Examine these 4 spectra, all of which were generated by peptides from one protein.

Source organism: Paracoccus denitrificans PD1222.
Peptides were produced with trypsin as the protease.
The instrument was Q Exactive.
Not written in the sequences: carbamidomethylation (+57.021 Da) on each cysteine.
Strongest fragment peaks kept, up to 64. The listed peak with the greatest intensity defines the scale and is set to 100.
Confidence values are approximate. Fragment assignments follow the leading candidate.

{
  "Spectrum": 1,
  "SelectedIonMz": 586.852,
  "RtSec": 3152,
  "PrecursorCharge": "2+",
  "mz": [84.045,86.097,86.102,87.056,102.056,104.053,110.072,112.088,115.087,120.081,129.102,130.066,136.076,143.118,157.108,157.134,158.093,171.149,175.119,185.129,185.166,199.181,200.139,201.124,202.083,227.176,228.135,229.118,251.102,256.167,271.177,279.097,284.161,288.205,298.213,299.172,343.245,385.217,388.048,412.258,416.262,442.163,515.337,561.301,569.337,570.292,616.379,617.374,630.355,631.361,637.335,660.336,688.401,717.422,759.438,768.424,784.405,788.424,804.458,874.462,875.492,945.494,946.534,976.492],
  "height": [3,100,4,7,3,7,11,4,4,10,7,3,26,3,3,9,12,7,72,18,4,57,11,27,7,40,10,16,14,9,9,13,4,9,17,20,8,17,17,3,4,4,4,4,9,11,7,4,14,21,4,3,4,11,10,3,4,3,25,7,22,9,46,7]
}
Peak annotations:
m/z 175.119: y1
m/z 288.205: y2
m/z 416.262: y3
m/z 616.379: y5
m/z 717.422: y6
m/z 804.458: y7
m/z 875.492: y8
m/z 946.534: y9
m/z 227.176: b2
m/z 298.213: b3
m/z 157.108: y1-H2O
m/z 158.093: y1-NH3
m/z 271.177: y2-NH3
m/z 199.181: a2
m/z 157.134: internal LA-CO
m/z 185.129: internal LA
m/z 200.139: internal VQ-CO
m/z 201.124: internal TV
m/z 228.135: internal VQ
m/z 84.045: Q-NH3 immonium
m/z 86.097: L/I immonium
m/z 112.088: R-NH3 immonium
Candidates, best first: {"LLAASTTVQLR": "99%"}
Looks chimeric with: VVGMAGVLDSAR (2+, m/z 587.82): b3 256.167, y5 561.301, y8 788.424, y10 976.492

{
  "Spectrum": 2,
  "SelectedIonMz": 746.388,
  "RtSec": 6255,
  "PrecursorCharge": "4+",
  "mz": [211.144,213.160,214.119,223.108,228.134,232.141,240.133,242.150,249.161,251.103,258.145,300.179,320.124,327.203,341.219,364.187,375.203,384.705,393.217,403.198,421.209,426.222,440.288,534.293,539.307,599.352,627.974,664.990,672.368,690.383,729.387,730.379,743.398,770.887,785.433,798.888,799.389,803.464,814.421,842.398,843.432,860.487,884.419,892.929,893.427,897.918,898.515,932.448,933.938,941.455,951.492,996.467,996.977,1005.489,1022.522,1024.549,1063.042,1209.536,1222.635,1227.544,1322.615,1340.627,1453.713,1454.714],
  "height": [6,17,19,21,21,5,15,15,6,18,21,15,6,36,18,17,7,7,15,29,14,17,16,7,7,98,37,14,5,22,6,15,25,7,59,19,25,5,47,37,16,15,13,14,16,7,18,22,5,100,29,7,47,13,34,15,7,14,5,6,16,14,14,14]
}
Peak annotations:
m/z 232.141: y2
m/z 426.222: y4
m/z 539.307: y5
m/z 743.398: y7
m/z 951.492: y9
m/z 1022.522: y10
m/z 1222.635: y12
m/z 798.888: y16^2
m/z 842.398: y17^2
m/z 892.929: y18^2
m/z 941.455: y19^2
m/z 627.974: y19^3
m/z 1005.489: y20^2
m/z 258.145: b3
m/z 421.209: b4
m/z 534.293: b5
m/z 860.487: b8
m/z 884.419: y18-NH3^2
m/z 932.448: y19-H2O^2
m/z 996.467: y20-H2O^2
m/z 996.977: y20-NH3^2
m/z 240.133: b3-H2O
m/z 403.198: b4-H2O
m/z 729.387: b7-H2O
m/z 730.379: b7-NH3
m/z 213.160: internal IV
m/z 214.119: internal VN
m/z 223.108: internal SY-CO
m/z 228.134: internal NL
m/z 242.150: internal IQ
m/z 251.103: internal SY
m/z 327.203: internal IVN
m/z 341.219: internal NLI
m/z 364.187: internal ISY
m/z 375.203: internal GFLG
m/z 440.288: internal IVNL
m/z 799.389: y16^2 M+1
m/z 893.427: y18^2 M+1
Candidates, best first: {"GISYIVNLIQPTSGGEMTVAHAGFLGHGR": "99%"}

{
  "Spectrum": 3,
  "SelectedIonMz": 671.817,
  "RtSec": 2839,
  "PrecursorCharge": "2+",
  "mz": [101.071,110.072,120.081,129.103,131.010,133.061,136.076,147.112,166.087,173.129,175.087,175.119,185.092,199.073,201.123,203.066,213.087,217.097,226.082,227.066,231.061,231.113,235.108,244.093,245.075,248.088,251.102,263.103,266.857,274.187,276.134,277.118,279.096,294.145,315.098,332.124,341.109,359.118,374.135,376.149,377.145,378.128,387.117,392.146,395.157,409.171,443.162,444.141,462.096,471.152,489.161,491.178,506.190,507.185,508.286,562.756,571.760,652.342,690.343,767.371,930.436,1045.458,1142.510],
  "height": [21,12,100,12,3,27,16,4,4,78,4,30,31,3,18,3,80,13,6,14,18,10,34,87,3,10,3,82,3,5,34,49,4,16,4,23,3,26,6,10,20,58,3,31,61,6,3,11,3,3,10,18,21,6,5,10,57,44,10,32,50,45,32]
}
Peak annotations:
m/z 175.119: y1
m/z 274.187: y2
m/z 508.286: y4
m/z 652.342: y6
m/z 767.371: y7
m/z 930.436: y8
m/z 1045.458: y9
m/z 1142.510: y10
m/z 571.760: y10^2
m/z 201.123: b2
m/z 562.756: y10-H2O^2
m/z 173.129: a2
m/z 376.149: internal PDY
m/z 491.178: internal PDYD
m/z 136.076: Y immonium
Candidates, best first: {"SLPDYDGSYAVR": "99%"}

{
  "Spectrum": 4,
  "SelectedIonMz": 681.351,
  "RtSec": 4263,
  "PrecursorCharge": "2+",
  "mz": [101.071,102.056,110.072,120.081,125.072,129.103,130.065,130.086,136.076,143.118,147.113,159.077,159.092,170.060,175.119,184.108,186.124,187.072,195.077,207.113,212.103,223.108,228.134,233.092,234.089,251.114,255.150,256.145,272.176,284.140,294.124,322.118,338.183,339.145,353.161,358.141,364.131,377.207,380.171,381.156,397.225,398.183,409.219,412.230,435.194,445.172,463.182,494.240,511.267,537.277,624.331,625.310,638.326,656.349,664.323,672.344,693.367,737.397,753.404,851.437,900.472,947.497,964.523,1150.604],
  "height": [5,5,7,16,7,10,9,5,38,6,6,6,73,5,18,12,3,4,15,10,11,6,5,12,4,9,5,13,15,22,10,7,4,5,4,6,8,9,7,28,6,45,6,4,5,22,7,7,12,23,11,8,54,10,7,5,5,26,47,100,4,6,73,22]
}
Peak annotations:
m/z 175.119: y1
m/z 338.183: y2
m/z 409.219: y3
m/z 537.277: y5
m/z 638.326: y6
m/z 737.397: y7
m/z 851.437: y8
m/z 964.523: y9
m/z 1150.604: y10
m/z 624.331: y11^2
m/z 212.103: b2
m/z 398.183: b3
m/z 511.267: b4
m/z 625.310: b5
m/z 947.497: y9-NH3
m/z 195.077: b2-NH3
m/z 380.171: b3-H2O
m/z 381.156: b3-NH3
m/z 494.240: b4-NH3
m/z 184.108: a2
m/z 672.344: prec-H2O^2
m/z 159.077: internal TG
m/z 228.134: internal LN
m/z 256.145: internal PW-CO
m/z 284.140: internal PW
m/z 397.225: internal PWL
m/z 136.076: Y immonium
m/z 159.092: W immonium
Candidates, best first: {"NPWLNVTGAAYR": "99%"}

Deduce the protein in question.
Penicillin amidase (Pden_4002, A1B974).

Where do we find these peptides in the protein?
SLPDYDGSYAVR (33-44), LLAASTTVQLR (183-193), GISYIVNLIQPTSGGEMTVAHAGFLGHGR (713-741), NPWLNVTGAAYR (742-753).

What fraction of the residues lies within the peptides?
64 of 818 residues covered (8%).